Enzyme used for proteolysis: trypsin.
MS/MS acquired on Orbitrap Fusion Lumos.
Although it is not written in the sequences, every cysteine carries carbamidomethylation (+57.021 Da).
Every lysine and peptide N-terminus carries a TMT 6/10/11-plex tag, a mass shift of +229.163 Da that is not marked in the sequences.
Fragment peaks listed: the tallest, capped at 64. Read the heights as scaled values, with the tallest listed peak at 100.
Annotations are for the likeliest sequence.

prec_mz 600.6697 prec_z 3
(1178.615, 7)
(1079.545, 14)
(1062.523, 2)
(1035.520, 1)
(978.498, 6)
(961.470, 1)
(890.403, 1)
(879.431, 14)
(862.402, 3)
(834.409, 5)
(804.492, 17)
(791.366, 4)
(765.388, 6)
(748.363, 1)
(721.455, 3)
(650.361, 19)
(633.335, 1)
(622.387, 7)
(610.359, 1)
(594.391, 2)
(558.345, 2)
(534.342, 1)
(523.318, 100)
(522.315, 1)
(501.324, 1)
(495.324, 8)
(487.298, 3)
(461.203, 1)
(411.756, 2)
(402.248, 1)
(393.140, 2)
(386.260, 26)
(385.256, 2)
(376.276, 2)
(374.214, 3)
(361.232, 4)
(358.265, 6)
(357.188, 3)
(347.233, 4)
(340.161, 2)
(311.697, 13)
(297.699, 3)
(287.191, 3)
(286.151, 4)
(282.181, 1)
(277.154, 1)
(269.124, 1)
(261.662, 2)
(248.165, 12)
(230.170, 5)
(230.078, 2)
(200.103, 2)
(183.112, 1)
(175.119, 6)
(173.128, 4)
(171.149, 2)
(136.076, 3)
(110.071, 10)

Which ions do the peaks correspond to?
  175.119 y1+
  374.214 y3+
  487.298 y4+
  650.361 y5+
  765.388 y6+
  879.431 y7+
  978.498 y8+
  1079.545 y9+
  1178.615 y10+
  287.191 b1+
  386.260 b2+
  523.318 b3+
  622.387 b4+
  311.697 b4++
  721.455 b5+
  361.232 b5++
  411.756 b6++
  286.151 y2-NH3+
  357.188 y3-NH3+
  633.335 y5-NH3+
  748.363 y6-NH3+
  862.402 y7-NH3+
  961.470 y8-NH3+
  1062.523 y9-NH3+
  804.492 b6-H2O+
  358.265 a2+
  495.324 a3+
  594.391 a4+
  200.103 internal AQ
  230.078 internal ND
  277.154 internal YL
  393.140 internal NDY
  110.071 imm H
  136.076 imm Y
  230.170 whole tag

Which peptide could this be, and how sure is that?
1) GVHVVTVNDYLAQR [confident]